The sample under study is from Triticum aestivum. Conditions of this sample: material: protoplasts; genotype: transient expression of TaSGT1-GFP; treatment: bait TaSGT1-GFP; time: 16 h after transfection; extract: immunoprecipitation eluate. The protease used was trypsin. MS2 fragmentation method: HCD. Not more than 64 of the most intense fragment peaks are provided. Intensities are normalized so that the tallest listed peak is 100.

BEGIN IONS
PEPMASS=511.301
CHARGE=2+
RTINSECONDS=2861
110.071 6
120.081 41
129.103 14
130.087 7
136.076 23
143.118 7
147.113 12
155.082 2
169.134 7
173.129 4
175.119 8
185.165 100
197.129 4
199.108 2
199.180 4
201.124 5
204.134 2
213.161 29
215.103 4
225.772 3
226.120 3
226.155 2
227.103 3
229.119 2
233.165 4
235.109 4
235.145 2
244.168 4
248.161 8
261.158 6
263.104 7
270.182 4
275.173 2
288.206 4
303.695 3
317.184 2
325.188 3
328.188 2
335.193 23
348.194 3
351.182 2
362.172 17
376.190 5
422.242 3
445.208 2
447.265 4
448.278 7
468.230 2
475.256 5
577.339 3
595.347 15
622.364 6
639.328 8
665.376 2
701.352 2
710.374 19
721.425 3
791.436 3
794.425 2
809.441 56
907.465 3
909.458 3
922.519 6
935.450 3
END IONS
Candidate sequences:
1. VIVDFLSTK	high, 99%
Molecular formula: C48H80N10O14; Monoisotopic mass: 1020.5855 Da; Backbone bonds with an ion: 8 of 8; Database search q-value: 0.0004; Order not fixed by the main ion series: none
Fragment assignments:
147.113,y1
248.161,y2
335.193,y3
448.278,y4
595.347,y5
710.374,y6
809.441,y7
922.519,y8
213.161,b2
129.103,y1-H2O
130.087,y1-NH3
317.184,y3-H2O
577.339,y5-H2O
791.436,y7-H2O
185.165,a2
173.129,int(LS-CO)
201.124,int(LS)
215.103,int(VD)
235.109,int(DF-CO)
263.104,int(DF)
328.188,int(IVD)
348.194,int(FLS)
362.172,int(VDF)
376.190,int(DFL)
475.256,int(IVDF)
120.081,F immonium